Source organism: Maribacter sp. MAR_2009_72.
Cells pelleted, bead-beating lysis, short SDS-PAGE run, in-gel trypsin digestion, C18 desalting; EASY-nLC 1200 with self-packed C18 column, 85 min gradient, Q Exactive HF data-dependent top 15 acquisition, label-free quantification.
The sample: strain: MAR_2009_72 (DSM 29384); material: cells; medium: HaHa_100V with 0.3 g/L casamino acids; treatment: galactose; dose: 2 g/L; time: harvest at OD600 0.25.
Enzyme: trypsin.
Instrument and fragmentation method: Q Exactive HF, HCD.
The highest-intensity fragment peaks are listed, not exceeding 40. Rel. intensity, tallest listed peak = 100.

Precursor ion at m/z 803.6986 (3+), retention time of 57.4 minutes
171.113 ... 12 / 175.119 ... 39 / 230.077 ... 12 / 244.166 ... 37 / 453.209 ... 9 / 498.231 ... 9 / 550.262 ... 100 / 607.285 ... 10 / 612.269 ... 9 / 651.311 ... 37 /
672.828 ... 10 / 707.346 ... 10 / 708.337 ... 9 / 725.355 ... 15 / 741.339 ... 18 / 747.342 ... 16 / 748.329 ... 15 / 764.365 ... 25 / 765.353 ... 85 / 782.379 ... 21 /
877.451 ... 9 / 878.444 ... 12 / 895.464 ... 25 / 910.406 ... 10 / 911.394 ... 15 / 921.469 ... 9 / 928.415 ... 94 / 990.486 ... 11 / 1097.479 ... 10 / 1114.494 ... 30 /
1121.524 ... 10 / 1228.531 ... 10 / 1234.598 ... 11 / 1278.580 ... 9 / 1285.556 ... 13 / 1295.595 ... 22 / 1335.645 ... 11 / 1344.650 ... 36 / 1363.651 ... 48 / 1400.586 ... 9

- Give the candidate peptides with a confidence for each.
  1) TPGGNAGGLGINDGNWYNTPYDR (almost certain)

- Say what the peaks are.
  175.119 (y(1)), 453.209 (y(3)), 550.262 (y(4)), 651.311 (y(5)), 765.353 (y(6)), 928.415 (y(7)), 1114.494 (y(8)), 1228.531 (y(9)), 1285.556 (y(10)), 1400.586 (y(11)), 498.231 (b(6)), 612.269 (b(8)), 725.355 (b(9)), 782.379 (b(10)), 895.464 (b(11)), 1295.595 (b(15)), 747.342 (y(6)-H2O), 748.329 (y(6)-NH3), 910.406 (y(7)-H2O), 911.394 (y(7)-NH3), 707.346 (b(9)-H2O), 708.337 (b(9)-NH3), 764.365 (b(10)-H2O), 877.451 (b(11)-H2O), 878.444 (b(11)-NH3), 1278.580 (b(15)-NH3), 171.113 (a(2)), 230.077 (int(ND))

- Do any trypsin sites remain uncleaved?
  Zero.

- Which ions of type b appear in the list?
  b6, b8, b9, b10, b11 and b15.